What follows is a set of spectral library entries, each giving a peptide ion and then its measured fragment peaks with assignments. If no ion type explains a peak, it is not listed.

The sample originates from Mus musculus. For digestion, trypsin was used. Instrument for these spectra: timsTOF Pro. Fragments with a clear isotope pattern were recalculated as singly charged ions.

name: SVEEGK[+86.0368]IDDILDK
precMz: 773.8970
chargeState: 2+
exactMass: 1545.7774
mz: [262.142, 445.193, 551.798, 603.338, 716.343, 718.364, 811.416, 829.441, 831.447, 1045.579, 1102.599, 1231.634, 1360.687, 1459.739]
relInt: [11, 22, 13, 14, 21, 40, 8, 8, 69, 21, 46, 17, 100, 8]
label: ["y2", "b4", "y9 2+", "y5", "b6", "y6", "b7-H2O", "b7", "y7", "y8", "y9", "y10", "y11", "y12"]
Confidence: probable, 90%